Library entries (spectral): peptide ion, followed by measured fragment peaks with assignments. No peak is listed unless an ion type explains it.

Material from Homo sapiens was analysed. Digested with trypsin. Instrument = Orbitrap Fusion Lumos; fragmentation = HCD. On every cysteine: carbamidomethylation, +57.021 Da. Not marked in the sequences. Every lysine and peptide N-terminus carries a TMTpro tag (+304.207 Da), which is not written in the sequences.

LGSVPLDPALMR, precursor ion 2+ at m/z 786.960
1155.618:574 = y11
1098.593:127 = y10
1011.564:145 = y9
986.583:2153 = b7
912.496:738 = y8
871.558:148 = b6
702.358:104 = y6
661.420:1311 = b4
643.410:309 = b4-H2O
633.426:439 = a4
587.332:9999 = y5
570.306:344 = y5-NH3
562.351:1048 = b3
534.356:107 = a3
475.320:226 = b2
418.298:925 = b1
413.222:152 = int. PALM
402.217:114 = y3-NH3
390.303:345 = a1
326.171:221 = int. PLD
306.159:110 = y2
305.214:558 = cleaved tag
289.133:226 = y2-NH3
282.181:208 = int. PAL
175.119:657 = y1
169.097:101 = int. PA
Probability correct: 0.99

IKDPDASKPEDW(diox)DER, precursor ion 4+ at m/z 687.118
978.377:1340 = y7
965.627:1028 = b3
890.917:3798 = y12 2+
881.911:438 = y12-H2O 2+
814.767:1190 = b13 3+
803.459:653 = int. PDASK
784.878:1423 = y10 2+
703.738:1233 = b11 3+
682.866:525 = precursor-NH3 4+
682.615:813 = precursor-H2O 4+
637.256:891 = y4
619.247:710 = y4-H2O
590.031:1061 = b8 3+
589.357:2344 = b5 2+
548.336:445 = int. KD
483.317:9281 = b3 2+
419.188:649 = y3
418.299:1365 = b1
390.303:794 = a1
305.214:1080 = cleaved tag
304.161:9999 = y2
175.119:2357 = y1
Probability correct: 0.90